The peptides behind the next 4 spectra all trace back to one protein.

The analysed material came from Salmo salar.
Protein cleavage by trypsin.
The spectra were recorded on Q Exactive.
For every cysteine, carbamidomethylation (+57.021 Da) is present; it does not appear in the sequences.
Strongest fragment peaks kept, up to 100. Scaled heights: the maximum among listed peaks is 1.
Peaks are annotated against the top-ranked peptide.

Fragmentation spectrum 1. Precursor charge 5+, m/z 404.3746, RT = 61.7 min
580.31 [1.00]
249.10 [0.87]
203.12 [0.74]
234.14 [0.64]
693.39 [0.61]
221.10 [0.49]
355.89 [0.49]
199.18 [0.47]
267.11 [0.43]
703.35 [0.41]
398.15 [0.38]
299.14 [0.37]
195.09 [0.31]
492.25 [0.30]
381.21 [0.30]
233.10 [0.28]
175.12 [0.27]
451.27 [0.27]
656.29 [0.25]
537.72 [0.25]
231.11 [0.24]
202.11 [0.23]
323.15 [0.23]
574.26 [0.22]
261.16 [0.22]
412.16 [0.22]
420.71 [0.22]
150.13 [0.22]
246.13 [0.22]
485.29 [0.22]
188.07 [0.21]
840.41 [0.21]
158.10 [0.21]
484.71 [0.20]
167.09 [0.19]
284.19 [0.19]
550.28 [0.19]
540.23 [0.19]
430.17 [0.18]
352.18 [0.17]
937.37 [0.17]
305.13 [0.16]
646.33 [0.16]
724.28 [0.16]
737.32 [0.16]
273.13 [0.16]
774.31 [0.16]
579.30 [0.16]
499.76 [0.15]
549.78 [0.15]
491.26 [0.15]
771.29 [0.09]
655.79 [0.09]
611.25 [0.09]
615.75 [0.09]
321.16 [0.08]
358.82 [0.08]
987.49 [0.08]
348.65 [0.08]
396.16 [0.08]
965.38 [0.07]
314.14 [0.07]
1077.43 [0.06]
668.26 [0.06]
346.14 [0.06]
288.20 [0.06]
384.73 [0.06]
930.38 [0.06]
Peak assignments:
- y2+, 234.14
- y4-H2O++, 246.13
- internal-GHQ, 323.15
- y6++, 352.18
- y3+, 381.21
- internal-MEH, 398.15
- internal-EHY-H2O, 412.16
- y7++, 420.71
- internal-EHY, 430.17
- y4-H2O+, 491.26
- y4-NH3+, 492.25
- y9++, 574.26
- y5+, 646.33
- y10++, 655.79
- y6+, 703.35
- y11++, 737.32
- y7+, 840.41
- y8+, 987.49
Best hit: FMEHYYCFHGHQFSK - confident, 99%

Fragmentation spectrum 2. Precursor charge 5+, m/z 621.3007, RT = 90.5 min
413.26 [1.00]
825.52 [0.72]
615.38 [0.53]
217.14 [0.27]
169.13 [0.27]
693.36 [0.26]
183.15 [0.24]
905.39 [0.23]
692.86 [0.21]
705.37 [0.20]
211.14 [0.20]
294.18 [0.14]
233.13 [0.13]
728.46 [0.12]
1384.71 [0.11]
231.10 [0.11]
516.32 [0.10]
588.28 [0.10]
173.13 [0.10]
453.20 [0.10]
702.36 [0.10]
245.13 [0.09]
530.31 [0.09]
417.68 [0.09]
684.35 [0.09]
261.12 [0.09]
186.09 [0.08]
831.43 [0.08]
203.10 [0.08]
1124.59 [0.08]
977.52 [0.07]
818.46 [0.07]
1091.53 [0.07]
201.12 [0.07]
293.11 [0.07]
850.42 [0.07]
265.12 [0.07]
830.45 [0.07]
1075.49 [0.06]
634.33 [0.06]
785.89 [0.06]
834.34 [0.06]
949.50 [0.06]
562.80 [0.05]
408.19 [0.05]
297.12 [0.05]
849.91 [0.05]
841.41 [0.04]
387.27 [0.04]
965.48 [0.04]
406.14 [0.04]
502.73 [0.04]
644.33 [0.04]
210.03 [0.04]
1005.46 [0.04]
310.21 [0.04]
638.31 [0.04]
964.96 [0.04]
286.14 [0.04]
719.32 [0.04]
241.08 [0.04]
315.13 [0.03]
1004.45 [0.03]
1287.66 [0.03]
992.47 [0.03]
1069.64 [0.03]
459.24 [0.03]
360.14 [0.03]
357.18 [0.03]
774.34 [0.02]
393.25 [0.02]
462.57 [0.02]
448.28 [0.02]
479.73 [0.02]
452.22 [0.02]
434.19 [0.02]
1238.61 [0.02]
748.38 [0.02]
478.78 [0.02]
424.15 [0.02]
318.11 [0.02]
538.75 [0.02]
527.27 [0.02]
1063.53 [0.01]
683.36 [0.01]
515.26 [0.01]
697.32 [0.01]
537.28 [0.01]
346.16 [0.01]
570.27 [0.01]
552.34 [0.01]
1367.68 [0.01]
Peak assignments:
- internal-DAV, 286.14
- y2+, 294.18
- internal-EGQ-H2O, 297.12
- internal-EGQ, 315.13
- internal-MDA, 318.11
- internal-DAVA, 357.18
- internal-TEE, 360.14
- y3+, 393.25
- internal-PYF, 408.19
- b7++, 417.68
- b8++, 453.20
- b4+, 459.24
- b9++, 502.73
- y4+, 530.31
- y9++, 562.80
- b5-H2O+, 570.27
- b5+, 588.28
- b12++, 638.31
- y10++, 644.33
- y6-H2O+, 684.35
- y11++, 692.86
- y11++ isotope, 693.36
- y6+, 702.36
- b6+, 719.32
- y12-NH3++, 748.38
- y7+, 830.45
- b7+, 834.34
- y14-NH3++, 841.41
- y14++, 849.91
- y14++ isotope, 850.42
- b8+, 905.39
- y16++, 964.96
- y8+, 977.52
- b9+, 1004.45
- b9+ isotope, 1005.46
- b10+, 1075.49
- y9+, 1124.59
- y10+, 1287.66
- y11-NH3+, 1367.68
- y11+, 1384.71
Best hit: CKGLEMDAVAVTEEGQPYFFKGDHVFK - confident, 99%

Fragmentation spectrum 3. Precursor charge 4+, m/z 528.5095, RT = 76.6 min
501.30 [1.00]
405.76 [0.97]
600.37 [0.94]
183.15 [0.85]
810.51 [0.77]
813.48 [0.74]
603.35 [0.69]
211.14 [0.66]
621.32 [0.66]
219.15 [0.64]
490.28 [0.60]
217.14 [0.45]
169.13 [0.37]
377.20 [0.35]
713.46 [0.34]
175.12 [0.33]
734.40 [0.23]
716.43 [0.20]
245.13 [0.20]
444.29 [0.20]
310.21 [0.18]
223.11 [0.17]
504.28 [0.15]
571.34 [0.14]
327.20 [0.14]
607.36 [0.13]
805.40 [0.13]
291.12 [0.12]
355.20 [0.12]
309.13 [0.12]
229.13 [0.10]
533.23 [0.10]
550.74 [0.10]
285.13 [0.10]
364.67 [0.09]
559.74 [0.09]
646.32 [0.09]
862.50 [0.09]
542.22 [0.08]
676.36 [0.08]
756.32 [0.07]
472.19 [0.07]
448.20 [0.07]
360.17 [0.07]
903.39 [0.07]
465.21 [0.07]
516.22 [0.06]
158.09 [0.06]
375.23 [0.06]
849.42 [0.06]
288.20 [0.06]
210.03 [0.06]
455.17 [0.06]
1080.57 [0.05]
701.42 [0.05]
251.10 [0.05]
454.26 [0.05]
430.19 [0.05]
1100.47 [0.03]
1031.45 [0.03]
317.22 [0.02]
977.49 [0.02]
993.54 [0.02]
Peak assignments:
- y1-NH3+, 158.09
- y1+, 175.12
- y2-NH3+, 229.13
- b3-H2O+, 291.12
- b3+, 309.13
- y3-NH3+, 360.17
- y3+, 377.20
- internal-HYF, 448.20
- b4-NH3+, 455.17
- b4+, 472.19
- y4+, 490.28
- b8++, 516.22
- b9-H2O++, 550.74
- b9++, 559.74
- y5+, 621.32
- y6+, 734.40
- b6+, 756.32
- y7+, 862.50
- b7+, 903.39
- y8+, 993.54
- b8+, 1031.45
- y9+, 1080.57
- b9-H2O+, 1100.47
Best hit: GNHYFHFQSMKIMLMAR - confident, 99%
Further peaks fit a co-eluting peptide: LMPIVETVR [z=2] - b2+ 245.13, y3+ 375.23, y4+ 504.28, y5+ 603.35, y6+ 716.43, y7+ 813.48

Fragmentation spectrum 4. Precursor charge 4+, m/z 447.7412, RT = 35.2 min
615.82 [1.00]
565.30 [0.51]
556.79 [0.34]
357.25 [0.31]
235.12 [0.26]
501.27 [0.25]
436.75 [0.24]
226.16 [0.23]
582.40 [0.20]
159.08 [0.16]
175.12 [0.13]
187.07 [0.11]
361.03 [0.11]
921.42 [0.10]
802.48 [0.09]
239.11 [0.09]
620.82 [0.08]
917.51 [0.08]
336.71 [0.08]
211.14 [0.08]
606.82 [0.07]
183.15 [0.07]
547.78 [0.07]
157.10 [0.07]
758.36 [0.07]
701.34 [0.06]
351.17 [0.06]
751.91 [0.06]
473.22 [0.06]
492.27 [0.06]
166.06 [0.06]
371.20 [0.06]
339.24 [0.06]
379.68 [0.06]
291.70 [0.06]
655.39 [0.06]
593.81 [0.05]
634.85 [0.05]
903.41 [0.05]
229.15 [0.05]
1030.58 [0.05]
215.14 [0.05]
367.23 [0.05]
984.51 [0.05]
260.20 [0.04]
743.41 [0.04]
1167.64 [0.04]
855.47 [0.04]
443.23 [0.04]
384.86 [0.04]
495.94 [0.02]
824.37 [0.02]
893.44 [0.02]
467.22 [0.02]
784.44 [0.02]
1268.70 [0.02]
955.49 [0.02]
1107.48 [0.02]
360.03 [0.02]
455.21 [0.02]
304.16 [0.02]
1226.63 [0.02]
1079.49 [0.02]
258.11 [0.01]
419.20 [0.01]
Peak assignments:
- b2+, 157.10
- y2+, 260.20
- y5++, 291.70
- y3-H2O+, 339.24
- y3+, 357.25
- b7++, 379.68
- precursor-H2O++++, 443.23
- internal-THLD, 467.22
- internal-PHTH, 473.22
- y5+, 582.40
- y11++, 634.85
- internal-PHTHLD, 701.34
- y13++, 751.91
- b7+, 758.36
- y7+, 802.48
- y8+, 917.51
- y10+, 1167.64
- y11+, 1268.70
Best hit: VGEPHTHLDGYPKPLK - confident, 99%

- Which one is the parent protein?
  Hemopexin (hpxa, A0A1S3PQV6).

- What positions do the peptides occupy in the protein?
  CKGLEMDAVAVTEEGQPYFFKGDHVFK (52-78), FMEHYYCFHGHQFSK (207-221), VGEPHTHLDGYPKPLK (332-347), GNHYFHFQSMKIMLMAR (415-431).

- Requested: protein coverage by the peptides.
  Coverage 17% (75/448 residues).